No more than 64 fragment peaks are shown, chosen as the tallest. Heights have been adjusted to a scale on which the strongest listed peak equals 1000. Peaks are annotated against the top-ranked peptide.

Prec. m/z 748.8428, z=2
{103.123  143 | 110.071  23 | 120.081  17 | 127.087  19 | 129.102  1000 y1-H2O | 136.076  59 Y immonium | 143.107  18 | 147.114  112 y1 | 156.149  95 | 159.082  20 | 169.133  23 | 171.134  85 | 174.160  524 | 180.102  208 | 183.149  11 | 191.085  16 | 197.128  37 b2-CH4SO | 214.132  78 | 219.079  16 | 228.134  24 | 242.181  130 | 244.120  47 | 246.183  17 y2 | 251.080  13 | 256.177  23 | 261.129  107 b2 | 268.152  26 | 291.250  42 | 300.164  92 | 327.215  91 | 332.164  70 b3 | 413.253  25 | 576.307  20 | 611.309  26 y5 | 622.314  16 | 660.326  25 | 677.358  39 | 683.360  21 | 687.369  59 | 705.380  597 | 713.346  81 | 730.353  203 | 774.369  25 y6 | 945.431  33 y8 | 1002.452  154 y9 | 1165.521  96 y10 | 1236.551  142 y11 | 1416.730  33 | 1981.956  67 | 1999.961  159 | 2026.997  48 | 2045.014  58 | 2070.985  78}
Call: LM[Oxidation]AYGGNYDSYVK
Estimated probability: 0.99
Next best: none
Modified residues: oxidation on M2; Chemical formula: C67H97N15O22S; Calculated monoisotopic mass: 1495.6653 Da; Mass error: +3.8 ppm; Bond coverage: 8 of 12; Precursor neutral mass: 1495.671 Da

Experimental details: The peptides come from proteins digested with trypsin.